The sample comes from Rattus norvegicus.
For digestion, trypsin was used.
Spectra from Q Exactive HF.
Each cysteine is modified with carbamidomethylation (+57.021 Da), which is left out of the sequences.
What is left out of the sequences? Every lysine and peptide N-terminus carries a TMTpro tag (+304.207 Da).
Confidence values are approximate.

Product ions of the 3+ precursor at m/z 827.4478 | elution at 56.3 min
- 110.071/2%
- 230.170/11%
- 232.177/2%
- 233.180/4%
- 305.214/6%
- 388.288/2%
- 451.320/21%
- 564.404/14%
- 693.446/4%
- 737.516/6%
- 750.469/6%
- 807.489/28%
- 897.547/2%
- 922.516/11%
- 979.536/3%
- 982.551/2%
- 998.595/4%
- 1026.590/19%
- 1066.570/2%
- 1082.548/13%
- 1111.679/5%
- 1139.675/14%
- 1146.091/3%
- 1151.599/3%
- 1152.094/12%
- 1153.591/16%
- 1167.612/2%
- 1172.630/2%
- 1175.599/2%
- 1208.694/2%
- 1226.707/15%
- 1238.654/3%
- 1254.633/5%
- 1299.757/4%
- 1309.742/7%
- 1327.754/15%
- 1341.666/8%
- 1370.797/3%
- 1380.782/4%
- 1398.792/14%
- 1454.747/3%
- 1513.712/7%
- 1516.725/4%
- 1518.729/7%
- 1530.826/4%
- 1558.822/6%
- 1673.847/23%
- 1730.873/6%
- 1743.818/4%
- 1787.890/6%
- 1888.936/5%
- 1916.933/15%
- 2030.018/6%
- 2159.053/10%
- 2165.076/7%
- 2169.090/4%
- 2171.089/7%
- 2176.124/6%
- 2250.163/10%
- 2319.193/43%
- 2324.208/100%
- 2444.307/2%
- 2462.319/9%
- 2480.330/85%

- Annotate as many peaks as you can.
  y1 +K at 451.320, y2 +L at 564.404, y3 +E at 693.446, y4 +G at 750.469, y5 +G at 807.489, y6 +D at 922.516, y7 +C at 1082.548, y8 +A at 1153.591, y9 +T at 1254.633, y10 +S at 1341.666, y11 +L at 1454.747, y13 +CE at 1743.818, b1 +K at 737.516, b2 +C at 897.547, b3 +E at 1026.590, b4 +L at 1139.675, b5 +S at 1226.707, b6 +T at 1327.754, b7 +A at 1398.792, b8 +C at 1558.822, b9 +D at 1673.847, b10 +G at 1730.873, b11 +G at 1787.890, b12 +E at 1916.933, b13 +L at 2030.018, b5-18 at 1208.694, b6-18 at 1309.742, b7-18 at 1380.782, a3 at 998.595, a4 at 1111.679, a6 at 1299.757, a7 at 1370.797, a8 at 1530.826, a12 at 1888.936, parent at 2480.330, tag ion at 305.214

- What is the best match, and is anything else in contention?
  KCELSTACDGGELK (0.99)

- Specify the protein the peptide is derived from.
  Diacylglycerol kinase gamma (Dgkg, P49620), residues 373 to 386.